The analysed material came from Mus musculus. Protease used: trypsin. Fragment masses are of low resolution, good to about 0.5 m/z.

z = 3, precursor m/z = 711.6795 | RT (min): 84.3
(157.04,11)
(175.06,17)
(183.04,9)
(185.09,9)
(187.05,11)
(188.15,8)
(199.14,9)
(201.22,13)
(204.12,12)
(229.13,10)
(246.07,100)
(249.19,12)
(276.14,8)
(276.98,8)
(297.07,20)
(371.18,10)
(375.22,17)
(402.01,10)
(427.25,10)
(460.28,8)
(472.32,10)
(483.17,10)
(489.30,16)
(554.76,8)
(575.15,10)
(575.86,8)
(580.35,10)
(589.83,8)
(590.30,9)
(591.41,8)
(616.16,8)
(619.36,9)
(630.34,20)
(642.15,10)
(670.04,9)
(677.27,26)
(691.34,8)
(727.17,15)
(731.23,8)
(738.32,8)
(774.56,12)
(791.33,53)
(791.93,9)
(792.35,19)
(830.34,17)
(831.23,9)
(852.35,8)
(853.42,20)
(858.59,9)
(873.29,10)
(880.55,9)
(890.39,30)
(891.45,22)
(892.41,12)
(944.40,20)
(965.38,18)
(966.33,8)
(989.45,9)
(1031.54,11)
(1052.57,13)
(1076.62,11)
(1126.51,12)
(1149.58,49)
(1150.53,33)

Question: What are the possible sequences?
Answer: LSGDGM(ox)GPVNISVVNSTGGNGGK, 99%

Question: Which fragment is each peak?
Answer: y2-17 or b4^2 = 187.05, b2 = 201.22, y2 = 204.12, y4 = 375.22, y6 = 489.30, y7 = 590.30, y8 = 677.27, b8 = 731.23, y9 = 791.33, b9 = 830.34, b9 13C = 831.23, y18^2 = 852.35, y10 = 890.39, y10 13C = 891.45, b10 = 944.40, b21^2 = 965.38, y11 = 989.45, y12 = 1076.62, b12-18 = 1126.51

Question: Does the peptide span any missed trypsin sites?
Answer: No site was missed.